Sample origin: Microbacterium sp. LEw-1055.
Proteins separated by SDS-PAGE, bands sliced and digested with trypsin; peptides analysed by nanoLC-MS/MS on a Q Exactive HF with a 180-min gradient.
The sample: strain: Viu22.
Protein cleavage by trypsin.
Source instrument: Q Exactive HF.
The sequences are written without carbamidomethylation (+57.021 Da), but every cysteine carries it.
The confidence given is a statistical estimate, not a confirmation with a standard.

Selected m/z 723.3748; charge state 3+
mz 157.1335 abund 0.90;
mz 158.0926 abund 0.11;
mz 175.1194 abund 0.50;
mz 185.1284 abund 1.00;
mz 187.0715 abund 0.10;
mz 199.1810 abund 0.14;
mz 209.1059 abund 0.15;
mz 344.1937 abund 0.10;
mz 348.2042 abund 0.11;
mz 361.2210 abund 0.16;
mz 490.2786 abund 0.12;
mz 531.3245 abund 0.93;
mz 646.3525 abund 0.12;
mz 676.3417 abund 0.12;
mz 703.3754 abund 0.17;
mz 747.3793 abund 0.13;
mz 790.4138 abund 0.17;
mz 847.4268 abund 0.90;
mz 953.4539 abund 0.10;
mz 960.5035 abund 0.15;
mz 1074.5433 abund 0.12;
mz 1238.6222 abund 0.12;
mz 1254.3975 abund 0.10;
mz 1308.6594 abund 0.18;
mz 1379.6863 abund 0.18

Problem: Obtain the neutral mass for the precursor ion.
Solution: It is 2167.103 Da, since (m/z − 1.00728) × 3 gives that value.

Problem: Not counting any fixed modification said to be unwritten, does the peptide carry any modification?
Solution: No modifications to list.

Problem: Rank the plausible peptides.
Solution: LAAGEPLHAAYNLGSGDGLSVR
ID confidence: 99%

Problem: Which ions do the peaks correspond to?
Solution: 157.1335 = a2, 158.0926 = y1-NH3, 175.1194 = y1, 185.1284 = b2, 187.0715 = int(GE), 344.1937 = y3-NH3, 348.2042 = int(PLH), 361.2210 = y3, 490.2786 = int(PLHAA), 531.3245 = y5, 646.3525 = y6, 703.3754 = y7, 790.4138 = y8, 847.4268 = y9, 960.5035 = y10, 1074.5433 = y11, 1308.6594 = y13, 1379.6863 = y14

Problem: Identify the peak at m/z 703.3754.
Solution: What appears at m/z 703.3754 is y7, namely the last 7 residues (GDGLSVR), charge 1+.

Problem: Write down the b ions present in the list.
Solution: b2.